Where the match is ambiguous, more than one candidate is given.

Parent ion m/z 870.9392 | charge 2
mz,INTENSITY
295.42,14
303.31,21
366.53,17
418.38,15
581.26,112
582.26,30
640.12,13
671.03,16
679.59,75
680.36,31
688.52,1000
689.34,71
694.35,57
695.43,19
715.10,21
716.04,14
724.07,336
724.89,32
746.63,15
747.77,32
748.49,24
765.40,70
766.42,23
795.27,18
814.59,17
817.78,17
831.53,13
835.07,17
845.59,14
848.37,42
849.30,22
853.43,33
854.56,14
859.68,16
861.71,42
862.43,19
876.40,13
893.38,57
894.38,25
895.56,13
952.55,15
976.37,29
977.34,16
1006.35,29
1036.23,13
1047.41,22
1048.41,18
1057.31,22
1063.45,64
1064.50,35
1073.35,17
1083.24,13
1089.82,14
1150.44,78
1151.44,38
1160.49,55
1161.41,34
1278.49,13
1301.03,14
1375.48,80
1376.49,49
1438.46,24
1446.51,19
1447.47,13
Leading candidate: FFAPQSGLQAIYDGAR
Certainty: confident, 99%
Also possible: none found
Modified residues: none | Elemental formula: C80H117N21O23 | Precursor mass error: +0.4 ppm | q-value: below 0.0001 | Residues the ladder does not order: P4-Q5, Y12-D13, G14-R16
Labelled peaks: 581.26: y_5; 582.26: y_5 iso1; 688.52: y_13++; 694.35: y_6; 695.43: y_6 iso1; 724.07: y_14++; 765.40: y_7; 766.42: y_7 iso1; 848.37: b_8; 849.30: b_8 iso1; 893.38: y_8; 894.38: y_8 iso1; 976.37: b_9; 977.34: b_9 iso1; 1006.35: y_9; 1047.41: b_10; 1048.41: b_10 iso1; 1063.45: y_10; 1064.50: y_10 iso1; 1150.44: y_11; 1151.44: y_11 iso1; 1160.49: b_11; 1161.41: b_11 iso1; 1375.48: y_13; 1376.49: y_13 iso1; 1438.46: b_13

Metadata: The specimen is from Bemisia tabaci. The sample: material: whole adult insects; medium: cotton seedlings. The enzyme used for digestion was trypsin. MS instrument: LTQ Orbitrap Velos. Fragment m/z values are accurate only to about 0.5.